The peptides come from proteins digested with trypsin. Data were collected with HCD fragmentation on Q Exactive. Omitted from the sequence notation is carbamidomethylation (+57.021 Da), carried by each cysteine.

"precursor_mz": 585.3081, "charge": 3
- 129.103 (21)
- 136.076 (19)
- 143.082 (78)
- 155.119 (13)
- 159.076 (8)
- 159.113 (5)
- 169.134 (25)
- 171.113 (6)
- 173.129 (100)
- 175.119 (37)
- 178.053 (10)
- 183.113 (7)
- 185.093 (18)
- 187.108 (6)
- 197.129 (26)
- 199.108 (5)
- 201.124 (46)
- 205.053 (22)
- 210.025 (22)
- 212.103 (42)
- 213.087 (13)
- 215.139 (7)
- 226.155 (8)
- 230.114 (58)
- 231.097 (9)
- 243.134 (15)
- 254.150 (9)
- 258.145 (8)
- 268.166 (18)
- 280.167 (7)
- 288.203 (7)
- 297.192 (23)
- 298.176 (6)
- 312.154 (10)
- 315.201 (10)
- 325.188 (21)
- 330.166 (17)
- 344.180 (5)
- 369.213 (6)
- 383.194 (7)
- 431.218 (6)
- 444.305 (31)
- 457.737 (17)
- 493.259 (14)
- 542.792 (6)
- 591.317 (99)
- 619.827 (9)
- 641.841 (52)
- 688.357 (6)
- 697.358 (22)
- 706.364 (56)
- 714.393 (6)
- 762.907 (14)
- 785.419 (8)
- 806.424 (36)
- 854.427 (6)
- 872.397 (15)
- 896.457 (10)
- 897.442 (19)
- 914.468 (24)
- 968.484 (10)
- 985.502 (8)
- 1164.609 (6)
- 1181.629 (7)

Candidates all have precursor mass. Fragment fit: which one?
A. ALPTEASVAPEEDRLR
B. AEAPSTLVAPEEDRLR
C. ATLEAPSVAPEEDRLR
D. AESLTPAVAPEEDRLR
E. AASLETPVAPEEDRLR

AASLETPVAPEEDRLR, listed as E. Match counts for b and y ions: 9 for A, 9 for B, 9 for C, 9 for D and 17 for E.

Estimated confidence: secure, 99%
Peak assignments: b2 = 143.082, int AS = 159.076, int PV-CO = 169.134, int VA = 171.113, int SL-CO = 173.129, y1 = 175.119, int SL-H2O = 183.113, int PV = 197.129, int TP = 199.108, int SL = 201.124, b3-H2O = 212.103, int ET-H2O = 213.087, int LE-CO = 215.139, b3 = 230.114, int ET = 231.097, int LE = 243.134, int PVA = 268.166, y4^2 = 280.167, y2 = 288.203, int TPV = 298.176, int SLE-H2O = 312.154, b4-H2O = 325.188, int SLE = 330.166, int LET = 344.180, int TPVA = 369.213, y3 = 444.305, y7^2 = 457.737, y8^2 = 493.259, y9^2 = 542.792, y10^2 = 591.317, y11^2 = 641.841, y12-H2O^2 = 697.358, y12^2 = 706.364, y13^2 = 762.907, y14^2 = 806.424, y7-H2O = 896.457, y7-NH3 = 897.442, y7 = 914.468, y8-NH3 = 968.484, y8 = 985.502, y10-NH3 = 1164.609, y10 = 1181.629